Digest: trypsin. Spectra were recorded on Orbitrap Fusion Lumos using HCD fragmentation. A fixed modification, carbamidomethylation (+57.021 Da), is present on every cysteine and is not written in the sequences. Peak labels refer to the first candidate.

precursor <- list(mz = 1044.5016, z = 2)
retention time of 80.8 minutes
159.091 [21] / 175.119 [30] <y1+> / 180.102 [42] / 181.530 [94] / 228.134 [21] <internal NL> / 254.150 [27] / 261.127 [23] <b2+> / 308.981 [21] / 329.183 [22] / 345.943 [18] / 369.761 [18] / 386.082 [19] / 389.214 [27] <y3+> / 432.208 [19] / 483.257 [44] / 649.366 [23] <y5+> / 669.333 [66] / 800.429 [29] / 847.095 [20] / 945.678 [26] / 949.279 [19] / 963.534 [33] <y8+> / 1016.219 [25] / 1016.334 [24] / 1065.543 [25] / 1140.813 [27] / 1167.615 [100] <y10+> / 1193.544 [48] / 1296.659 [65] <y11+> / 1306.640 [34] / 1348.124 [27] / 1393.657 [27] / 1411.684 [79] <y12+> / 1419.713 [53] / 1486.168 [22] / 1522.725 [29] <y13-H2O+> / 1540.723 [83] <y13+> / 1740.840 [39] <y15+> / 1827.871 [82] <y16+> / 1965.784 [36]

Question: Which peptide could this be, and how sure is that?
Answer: IM(+15.99)SSLEDEGFSNLLFVDR
Certainty: 0.99
Lower-ranked matches: none in contention

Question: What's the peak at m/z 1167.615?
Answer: Peak m/z 1167.615 -> y10+: the last 10 residues (GFSNLLFVDR), charge 1+.

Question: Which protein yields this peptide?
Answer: Telomere-associated protein RIF1 (RIF1, Q5UIP0), residues 738 to 755.

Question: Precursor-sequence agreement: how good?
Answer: The deviation from the calculated m/z of 1044.5013 is +0.3 ppm.

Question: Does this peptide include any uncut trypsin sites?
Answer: No.